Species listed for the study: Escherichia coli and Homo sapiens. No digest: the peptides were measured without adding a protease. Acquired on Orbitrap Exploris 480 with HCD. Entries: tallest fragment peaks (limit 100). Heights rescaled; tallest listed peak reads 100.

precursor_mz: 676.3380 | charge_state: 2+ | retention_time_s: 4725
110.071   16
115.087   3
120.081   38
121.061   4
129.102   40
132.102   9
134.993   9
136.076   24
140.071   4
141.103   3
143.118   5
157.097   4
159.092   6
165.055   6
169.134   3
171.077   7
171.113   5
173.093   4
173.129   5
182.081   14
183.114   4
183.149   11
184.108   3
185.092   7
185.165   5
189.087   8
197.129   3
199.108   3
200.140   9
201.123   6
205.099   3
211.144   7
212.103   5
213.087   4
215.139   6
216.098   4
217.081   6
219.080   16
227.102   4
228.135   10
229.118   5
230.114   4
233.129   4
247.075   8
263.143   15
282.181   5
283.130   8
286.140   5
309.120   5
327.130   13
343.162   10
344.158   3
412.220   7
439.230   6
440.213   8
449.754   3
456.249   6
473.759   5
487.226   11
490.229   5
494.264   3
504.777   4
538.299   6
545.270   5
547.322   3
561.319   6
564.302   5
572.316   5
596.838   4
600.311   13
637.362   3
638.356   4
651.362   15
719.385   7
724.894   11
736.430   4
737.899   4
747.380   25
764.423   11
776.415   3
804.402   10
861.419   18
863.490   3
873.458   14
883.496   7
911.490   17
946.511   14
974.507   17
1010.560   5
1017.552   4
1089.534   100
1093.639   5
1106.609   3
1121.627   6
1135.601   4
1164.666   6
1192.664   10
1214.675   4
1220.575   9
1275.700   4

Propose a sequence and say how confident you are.
SENRIFGGLDML, almost certain

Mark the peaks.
{"y1": 132.102, "y2": 263.143, "y10": 1135.601, "b2": 217.081, "b4": 487.226, "b5": 600.311, "b6": 747.380, "b7": 804.402, "b8": 861.419, "b9": 974.507, "b10": 1089.534, "b10^2": 545.270, "b11": 1220.575, "a2": 189.087, "a5": 572.316, "a6": 719.385, "a9": 946.511, "internal GGL": 228.135, "internal GLD": 286.140, "internal GGLD": 343.162, "immonium F": 120.081}

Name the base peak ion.
The m/z 1089.534 peak is b10, meaning the first 10 residues (SENRIFGGLD), charge 1+.

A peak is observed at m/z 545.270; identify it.
What appears at m/z 545.270 is b10^2, namely the first 10 residues (SENRIFGGLD), charge 2+.

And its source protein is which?
Acidic leucine-rich nuclear phosphoprotein 32 family member B (ANP32B, Q92688, Homo sapiens), residues 72 to 83.

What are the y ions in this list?
y1, y2 and y10.